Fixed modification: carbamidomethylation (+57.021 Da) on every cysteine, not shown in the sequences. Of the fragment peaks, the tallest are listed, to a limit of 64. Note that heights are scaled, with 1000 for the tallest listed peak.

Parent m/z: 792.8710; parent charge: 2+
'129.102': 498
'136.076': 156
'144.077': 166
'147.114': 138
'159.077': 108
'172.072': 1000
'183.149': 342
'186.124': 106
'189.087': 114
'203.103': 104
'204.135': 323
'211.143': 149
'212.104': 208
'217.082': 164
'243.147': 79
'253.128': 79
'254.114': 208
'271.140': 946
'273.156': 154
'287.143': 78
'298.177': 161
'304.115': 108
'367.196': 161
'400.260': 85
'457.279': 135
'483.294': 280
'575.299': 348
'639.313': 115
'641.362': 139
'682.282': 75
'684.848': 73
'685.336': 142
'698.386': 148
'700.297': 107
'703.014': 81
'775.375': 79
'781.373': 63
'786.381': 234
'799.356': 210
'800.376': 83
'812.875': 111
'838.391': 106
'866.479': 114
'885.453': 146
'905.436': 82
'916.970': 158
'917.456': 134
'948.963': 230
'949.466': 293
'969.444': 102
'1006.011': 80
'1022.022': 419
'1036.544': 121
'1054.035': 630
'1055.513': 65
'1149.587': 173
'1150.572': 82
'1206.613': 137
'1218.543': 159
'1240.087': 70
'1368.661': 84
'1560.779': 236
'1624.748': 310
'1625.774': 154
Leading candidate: SESATSHVFSANYGK
Estimated probability: 99%
Other contenders: -
Chemical formula: C68H101N19O25
Error: +3.7 ppm
Intensity explained: 24%
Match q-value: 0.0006
Precursor neutral mass: 1583.727 Da
Order taken from the database: S1-E2, A4-H7, S10-N12
Explained peaks:
- 129.10: y1-18
- 136.08: immonium Y
- 147.11: y1
- 186.12: y2-18
- 189.09: a2
- 204.14: y2
- 217.08: b2
- 304.12: b3
- 367.20: y3
- 639.31: y6
- 682.28: b7-18
- 700.30: b7
- 786.38: y7
- 799.36: b8
- 885.45: y8
- 1218.54: b12
- 1368.66: y13

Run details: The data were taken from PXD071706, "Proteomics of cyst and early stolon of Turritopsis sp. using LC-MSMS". Recorded for this sample: organism: Turritopsis sp; material: cyst; treatment: mechanical injury. The digest was prepared with trypsin. Instrument: LTQ Orbitrap; fragmentation: HCD.